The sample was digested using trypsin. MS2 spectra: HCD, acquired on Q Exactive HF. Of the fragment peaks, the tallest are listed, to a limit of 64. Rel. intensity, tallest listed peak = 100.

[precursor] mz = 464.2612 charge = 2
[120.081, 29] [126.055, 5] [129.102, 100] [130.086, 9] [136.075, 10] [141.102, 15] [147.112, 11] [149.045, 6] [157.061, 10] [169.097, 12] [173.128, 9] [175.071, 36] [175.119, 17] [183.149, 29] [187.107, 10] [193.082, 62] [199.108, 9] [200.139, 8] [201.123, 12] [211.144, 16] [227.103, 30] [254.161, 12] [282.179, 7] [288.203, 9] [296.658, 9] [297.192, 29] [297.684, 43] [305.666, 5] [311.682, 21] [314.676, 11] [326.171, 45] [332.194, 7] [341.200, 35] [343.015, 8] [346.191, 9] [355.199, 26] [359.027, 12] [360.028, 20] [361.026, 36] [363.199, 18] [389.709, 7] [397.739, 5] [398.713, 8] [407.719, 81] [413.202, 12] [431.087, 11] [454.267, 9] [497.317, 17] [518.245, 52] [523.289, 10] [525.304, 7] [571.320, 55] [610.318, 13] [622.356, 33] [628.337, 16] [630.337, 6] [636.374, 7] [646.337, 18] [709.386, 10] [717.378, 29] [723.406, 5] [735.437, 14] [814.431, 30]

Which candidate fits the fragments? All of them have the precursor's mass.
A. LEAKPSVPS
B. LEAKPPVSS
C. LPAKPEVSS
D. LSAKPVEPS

Candidate C: LPAKPEVSS. Looking at matched b and y ions, we get 2 for A, 5 for B, 10 for C and 4 for D.

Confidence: firm
Ions assigned:
y2-H2O: 175.071
a2: 183.149
y2: 193.082
b2: 211.144
b3: 282.179
internal-PAK: 297.192
internal-PEV: 326.171
internal-KPE: 355.199
y8-H2O^2: 398.713
y8^2: 407.719
internal-PEVS: 413.202
internal-KPEV: 454.267
y5: 518.245
internal-PAKPE: 523.289
internal-PAKPEV: 622.356
b6: 636.374
y6: 646.337
y7: 717.378
b7: 735.437
y8: 814.431